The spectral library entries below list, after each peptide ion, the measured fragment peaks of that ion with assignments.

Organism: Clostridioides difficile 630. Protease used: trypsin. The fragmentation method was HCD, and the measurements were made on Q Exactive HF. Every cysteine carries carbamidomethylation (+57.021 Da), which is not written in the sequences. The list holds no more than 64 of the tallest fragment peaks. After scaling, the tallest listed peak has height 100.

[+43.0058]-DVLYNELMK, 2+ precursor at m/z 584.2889
104.054/3 immonium M | 114.092/3 | 120.081/7 | 127.087/3 | 129.102/15 y1-H2O | 130.086/9 y1-NH3 | 131.045/8 a1 | 136.076/14 immonium Y
147.113/13 y1 | 157.133/7 | 159.040/9 b1 | 169.097/6 | 169.134/69 | 171.111/4 | 175.119/7 | 181.098/3
185.128/3 | 185.165/7 | 187.107/14 | 197.128/90 | 201.123/3 | 212.103/6 | 215.102/5 | 230.114/10 a2
244.094/10 | 249.160/8 | 258.109/52 b2 | 278.113/8 | 278.152/17 y2 | 296.197/13 | 305.980/6 | 342.248/3
357.177/15 int(NEL) | 371.190/9 b3 | 391.240/12 y3 | 403.228/3 | 407.155/20 int(YNE) | 436.268/7 | 503.213/6 | 520.235/16
559.338/10 | 566.399/7 | 571.322/9 | 634.325/24 y5 | 640.361/3 | 672.421/7 | 698.420/7 | 755.406/6
757.436/5 | 773.473/6 | 774.473/8 | 797.224/3 | 797.385/55 y6 | 812.430/10 | 853.503/3 | 858.481/3
869.518/13 | 870.524/61 | 871.526/100 | 883.460/7 | 910.472/28 y7 | 969.588/6 | 970.595/20 | 1069.668/5
Match confidence: good